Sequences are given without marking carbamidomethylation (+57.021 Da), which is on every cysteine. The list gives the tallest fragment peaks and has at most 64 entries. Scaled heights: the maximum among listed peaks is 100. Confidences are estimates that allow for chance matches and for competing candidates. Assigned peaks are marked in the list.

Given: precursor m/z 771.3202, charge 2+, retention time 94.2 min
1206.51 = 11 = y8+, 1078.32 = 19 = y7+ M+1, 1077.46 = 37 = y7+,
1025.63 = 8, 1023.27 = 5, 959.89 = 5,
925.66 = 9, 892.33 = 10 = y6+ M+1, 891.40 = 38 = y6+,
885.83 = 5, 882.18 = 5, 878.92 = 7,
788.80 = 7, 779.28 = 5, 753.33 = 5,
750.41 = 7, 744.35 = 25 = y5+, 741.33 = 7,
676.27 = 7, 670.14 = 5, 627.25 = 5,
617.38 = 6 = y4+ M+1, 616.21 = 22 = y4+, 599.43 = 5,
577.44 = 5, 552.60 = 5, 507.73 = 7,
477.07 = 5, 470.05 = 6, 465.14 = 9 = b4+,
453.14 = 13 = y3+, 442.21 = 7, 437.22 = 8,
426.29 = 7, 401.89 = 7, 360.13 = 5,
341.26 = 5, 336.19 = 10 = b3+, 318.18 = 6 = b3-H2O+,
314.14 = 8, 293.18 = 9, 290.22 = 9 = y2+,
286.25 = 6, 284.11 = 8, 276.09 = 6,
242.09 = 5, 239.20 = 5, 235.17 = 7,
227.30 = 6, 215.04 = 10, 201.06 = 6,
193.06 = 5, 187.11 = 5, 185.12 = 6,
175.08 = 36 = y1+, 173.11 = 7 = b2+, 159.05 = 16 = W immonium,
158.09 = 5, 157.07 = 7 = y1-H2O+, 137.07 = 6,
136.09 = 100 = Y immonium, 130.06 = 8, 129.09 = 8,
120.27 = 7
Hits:
1. DGYEWFQYYDR (confident, 99%)
Theoretical neutral mass: 1540.6259 Da
Mass error: -0.0 ppm
Protein match: DNA gyrase subunit B (gyrB, A0QNE0)
Observed mass: 1540.626 Da

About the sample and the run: Species: Mycolicibacterium smegmatis. Protease used: trypsin. Source instrument: Orbitrap Fusion. Low-resolution MS/MS; allow 0.5 m/z on fragment masses.